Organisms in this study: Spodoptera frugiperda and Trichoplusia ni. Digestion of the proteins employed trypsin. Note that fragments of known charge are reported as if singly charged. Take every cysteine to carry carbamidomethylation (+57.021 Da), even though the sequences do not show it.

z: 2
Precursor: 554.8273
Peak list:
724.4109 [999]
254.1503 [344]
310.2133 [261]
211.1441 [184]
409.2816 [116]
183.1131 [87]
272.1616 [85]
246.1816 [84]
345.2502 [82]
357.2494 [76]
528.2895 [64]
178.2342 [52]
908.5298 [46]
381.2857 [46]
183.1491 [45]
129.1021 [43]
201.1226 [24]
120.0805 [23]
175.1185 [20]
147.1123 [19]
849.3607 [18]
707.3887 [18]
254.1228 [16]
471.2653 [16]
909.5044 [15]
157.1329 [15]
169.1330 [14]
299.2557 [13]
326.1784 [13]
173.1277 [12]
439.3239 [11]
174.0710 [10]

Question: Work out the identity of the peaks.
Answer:
- 175.1185: y1
- 471.2653: y4
- 528.2895: y5
- 724.4109: y7
- 908.5298: y9
- 201.1226: b2
- 272.1616: b3
- 707.3887: y7-NH3
- 183.1131: b2-H2O
- 254.1503: b3-H2O
- 173.1277: a2
- 183.1491: internal IP-CO
- 211.1441: internal IP
- 310.2133: internal IPV

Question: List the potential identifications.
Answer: VTAIPVGPAQR - 99%

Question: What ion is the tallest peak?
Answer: m/z 724.4109: y7, the last 7 residues (PVGPAQR), charge 1+.